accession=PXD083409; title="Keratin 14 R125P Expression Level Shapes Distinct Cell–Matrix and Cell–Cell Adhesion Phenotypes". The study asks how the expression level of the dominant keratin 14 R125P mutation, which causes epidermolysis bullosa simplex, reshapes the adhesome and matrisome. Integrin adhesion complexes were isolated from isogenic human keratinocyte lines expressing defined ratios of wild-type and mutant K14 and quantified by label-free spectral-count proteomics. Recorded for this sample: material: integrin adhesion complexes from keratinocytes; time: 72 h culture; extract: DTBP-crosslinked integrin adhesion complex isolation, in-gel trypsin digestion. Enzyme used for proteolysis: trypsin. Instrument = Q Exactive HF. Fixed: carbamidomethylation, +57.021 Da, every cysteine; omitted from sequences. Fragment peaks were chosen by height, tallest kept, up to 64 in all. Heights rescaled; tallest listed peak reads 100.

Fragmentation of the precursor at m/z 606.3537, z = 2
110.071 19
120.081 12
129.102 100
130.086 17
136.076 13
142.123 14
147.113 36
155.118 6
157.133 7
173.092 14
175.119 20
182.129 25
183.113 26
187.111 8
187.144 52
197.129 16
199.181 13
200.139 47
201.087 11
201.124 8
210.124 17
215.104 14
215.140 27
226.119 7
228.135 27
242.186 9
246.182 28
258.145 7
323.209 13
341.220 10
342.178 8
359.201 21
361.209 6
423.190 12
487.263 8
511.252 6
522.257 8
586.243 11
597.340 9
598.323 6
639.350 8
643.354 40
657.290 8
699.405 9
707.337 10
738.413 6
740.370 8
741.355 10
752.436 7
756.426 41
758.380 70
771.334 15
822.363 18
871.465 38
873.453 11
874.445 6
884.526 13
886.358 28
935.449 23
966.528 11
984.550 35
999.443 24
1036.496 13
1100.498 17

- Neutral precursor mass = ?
  The calculation (m/z − 1.00728) × 2 returns 1210.693 Da.

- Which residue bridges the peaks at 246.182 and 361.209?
  The interval measures 115.027 and matches aspartate (D), residue mass 115.027.

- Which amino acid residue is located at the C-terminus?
  Lysine (K).

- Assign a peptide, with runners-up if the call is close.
  VDLKGPQIDVK (confident)

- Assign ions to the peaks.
  y1-18: 129.102
y7: 756.426
y1: 147.113
y2: 246.182
y1-17: 130.086
b2: 215.104
y8: 884.526
b9: 966.528
y6: 699.405
b7: 738.413
y3: 361.209

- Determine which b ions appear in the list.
  b2, b7 and b9.